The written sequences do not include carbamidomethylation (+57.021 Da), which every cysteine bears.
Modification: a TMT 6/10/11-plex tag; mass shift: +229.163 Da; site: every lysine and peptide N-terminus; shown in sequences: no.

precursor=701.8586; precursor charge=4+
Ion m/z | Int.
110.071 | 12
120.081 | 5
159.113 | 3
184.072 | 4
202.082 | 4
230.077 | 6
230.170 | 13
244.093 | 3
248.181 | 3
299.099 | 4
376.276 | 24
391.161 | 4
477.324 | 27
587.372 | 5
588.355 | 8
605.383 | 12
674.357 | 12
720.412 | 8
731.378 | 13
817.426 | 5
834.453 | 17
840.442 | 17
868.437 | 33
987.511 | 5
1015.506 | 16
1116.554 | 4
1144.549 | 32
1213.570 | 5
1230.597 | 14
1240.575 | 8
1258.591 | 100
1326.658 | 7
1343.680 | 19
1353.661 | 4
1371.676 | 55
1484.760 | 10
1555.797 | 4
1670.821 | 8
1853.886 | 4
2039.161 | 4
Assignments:
376.276 → y1 +K
477.324 → y2 +T
605.383 → y3 +Q
720.412 → y4 +D
834.453 → y5 +N
674.357 → b4
731.378 → b5 +G
868.437 → b6 +H
1015.506 → b7 +F
1144.549 → b8 +E
1258.591 → b9 +N
1371.676 → b10 +I
1484.760 → b11 +L
1555.797 → b12 +A
1670.821 → b13 +D
587.372 → y3-H2O
588.355 → y3-NH3
817.426 → y5-NH3
1240.575 → b9-H2O
1353.661 → b10-H2O
1853.886 → b15-H2O
840.442 → a6
987.511 → a7
1116.554 → a8
1230.597 → a9
1343.680 → a10
184.072 → int NS-H2O
202.082 → int NS
230.077 → int DN
244.093 → int EN
391.161 → int FEN
110.071 → Imm-H
120.081 → Imm-F
230.170 → intact tag
Best candidate: DLTDGHFENILADNSVNDQTK, probability 0.99
Theoretical neutral mass: 2803.4030 Da
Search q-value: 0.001
Source protein: Serpin B5 (SERPINB5, P36952)
Protein's organism: Homo sapiens

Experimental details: Species sampled: Homo sapiens. The sample: material: esophageal biopsy; multiplexed: Barrett's esophagus, paired adjacent normal and non-Barrett's control biopsies. Cleaved with trypsin. Instrument for these spectra: Q Exactive HF-X. The software merged each recognised isotope cluster into one peak at charge 1.